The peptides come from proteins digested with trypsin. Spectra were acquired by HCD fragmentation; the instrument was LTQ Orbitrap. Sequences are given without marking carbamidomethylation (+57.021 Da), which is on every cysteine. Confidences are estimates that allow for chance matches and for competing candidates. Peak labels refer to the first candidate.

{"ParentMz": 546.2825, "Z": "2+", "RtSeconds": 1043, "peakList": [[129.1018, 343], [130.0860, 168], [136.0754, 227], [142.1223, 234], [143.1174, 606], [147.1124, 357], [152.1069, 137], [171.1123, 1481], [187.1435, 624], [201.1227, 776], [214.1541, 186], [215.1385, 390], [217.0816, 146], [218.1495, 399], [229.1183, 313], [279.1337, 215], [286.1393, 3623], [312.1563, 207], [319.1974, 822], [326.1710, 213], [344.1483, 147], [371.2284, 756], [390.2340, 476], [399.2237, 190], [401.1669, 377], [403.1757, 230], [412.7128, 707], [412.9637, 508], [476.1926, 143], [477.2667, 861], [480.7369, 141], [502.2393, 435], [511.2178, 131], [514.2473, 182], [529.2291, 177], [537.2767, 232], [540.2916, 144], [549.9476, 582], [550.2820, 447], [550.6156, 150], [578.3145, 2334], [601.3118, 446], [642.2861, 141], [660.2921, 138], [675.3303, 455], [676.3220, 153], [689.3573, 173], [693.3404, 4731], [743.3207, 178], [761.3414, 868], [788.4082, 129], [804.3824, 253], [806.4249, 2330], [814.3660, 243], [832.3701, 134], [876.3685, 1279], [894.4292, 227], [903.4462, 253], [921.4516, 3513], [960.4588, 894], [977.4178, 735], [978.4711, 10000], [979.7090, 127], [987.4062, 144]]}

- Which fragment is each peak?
  129.10,y1-H2O
130.09,y1-NH3
143.12,a2
147.11,y1
171.11,b2
201.12,y2-NH3
217.08,int(DT)
218.15,y2
229.12,int(DL)
286.14,b3
319.20,y3
371.23,a4
390.23,y4
399.22,b4
401.17,int(GDLD)
477.27,y5
480.74,y10-H2O^2
514.25,b5
537.28,p-H2O^2
578.31,y6
675.33,y7-H2O
693.34,y7
788.41,y8-H2O
806.42,y8
903.45,y9-H2O
921.45,y9
960.46,y10-H2O
978.47,y10

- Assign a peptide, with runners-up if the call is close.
  IGDLDTSATAK, 0.99

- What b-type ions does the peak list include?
  b2, b3, b4 and b5.

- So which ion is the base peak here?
  The ion y10 accounts for m/z 978.4711: the last 10 residues (GDLDTSATAK), charge 1+.

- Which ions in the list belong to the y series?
  y1, y2, y3, y4, y5, y6, y7, y8, y9 and y10.

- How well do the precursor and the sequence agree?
  Theoretical m/z 546.2826; mass error -0.2 ppm.